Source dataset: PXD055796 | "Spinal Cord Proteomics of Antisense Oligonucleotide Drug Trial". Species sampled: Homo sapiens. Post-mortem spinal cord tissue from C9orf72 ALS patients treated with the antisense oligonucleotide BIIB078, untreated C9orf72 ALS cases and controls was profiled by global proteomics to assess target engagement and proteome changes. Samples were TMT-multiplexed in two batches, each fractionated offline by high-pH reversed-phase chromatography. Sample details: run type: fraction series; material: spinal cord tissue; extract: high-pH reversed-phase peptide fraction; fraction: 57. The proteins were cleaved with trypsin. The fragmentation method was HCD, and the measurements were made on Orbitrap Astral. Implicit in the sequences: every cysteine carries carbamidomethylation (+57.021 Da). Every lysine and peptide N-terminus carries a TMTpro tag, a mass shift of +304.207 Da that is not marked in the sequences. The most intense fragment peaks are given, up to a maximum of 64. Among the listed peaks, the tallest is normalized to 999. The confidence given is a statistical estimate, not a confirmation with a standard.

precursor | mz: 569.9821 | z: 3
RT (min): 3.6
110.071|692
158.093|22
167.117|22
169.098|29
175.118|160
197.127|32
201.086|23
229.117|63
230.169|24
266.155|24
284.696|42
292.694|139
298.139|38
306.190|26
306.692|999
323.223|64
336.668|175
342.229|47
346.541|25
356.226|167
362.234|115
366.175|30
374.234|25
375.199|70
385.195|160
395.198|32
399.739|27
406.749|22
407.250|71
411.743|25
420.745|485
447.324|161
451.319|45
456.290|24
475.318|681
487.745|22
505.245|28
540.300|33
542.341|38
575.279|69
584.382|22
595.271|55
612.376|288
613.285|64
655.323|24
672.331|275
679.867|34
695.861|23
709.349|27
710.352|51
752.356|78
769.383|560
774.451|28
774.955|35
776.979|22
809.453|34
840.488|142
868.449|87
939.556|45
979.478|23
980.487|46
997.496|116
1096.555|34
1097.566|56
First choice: GIHVEVPPAEAER (confidence 0.99)
Mods: only the fixed ones; Calculated monoisotopic mass: 1706.9276 Da; Backbone bonds with an ion: 10 of 12; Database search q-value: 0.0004; Protein: Electron transfer flavoprotein subunit beta (ETFB, P38117); Location: 86-98; Stretches of unproven order: A9-E10, A11-E12
Ions assigned:
110.071|692 <immonium H>
158.093|22 <y1-NH3>
167.117|22 <n/a>
169.098|29 <internal PA>
175.118|160 <y1>
197.127|32 <internal VP>
201.086|23 <internal AE>
229.117|63 <internal VE>
230.169|24 <n/a>
266.155|24 <n/a>
284.696|42 <n/a>
292.694|139 <n/a>
298.139|38 <internal PAE>
306.190|26 <n/a>
306.692|999 <b3^2>
323.223|64 <n/a>
336.668|175 <y6^2>
342.229|47 <n/a>
346.541|25 <n/a>
356.226|167 <b4^2>
362.234|115 <b1>
366.175|30 <internal HVE>
374.234|25 <n/a>
375.199|70 <y3>
385.195|160 <y7^2>
395.198|32 <n/a>
399.739|27 <n/a>
406.749|22 <n/a>
407.250|71 <n/a>
411.743|25 <b5-H2O^2>
420.745|485 <b5^2>
447.324|161 <a2>
451.319|45 <n/a>
456.290|24 <n/a>
475.318|681 <b2>
487.745|22 <n/a>
505.245|28 <n/a>
540.300|33 <n/a>
542.341|38 <n/a>
575.279|69 <y5>
584.382|22 <a3>
595.271|55 <internal PPAEAE>
612.376|288 <b3>
613.285|64 <n/a>
655.323|24 <n/a>
672.331|275 <y6>
679.867|34 <n/a>
695.861|23 <n/a>
709.349|27 <n/a>
710.352|51 <n/a>
752.356|78 <y7-NH3>
769.383|560 <y7>
774.451|28 <n/a>
774.955|35 <n/a>
776.979|22 <n/a>
809.453|34 <n/a>
840.488|142 <b5>
868.449|87 <y8>
939.556|45 <b6>
979.478|23 <y9-H2O>
980.487|46 <n/a>
997.496|116 <y9>
1096.555|34 <y10>
1097.566|56 <n/a>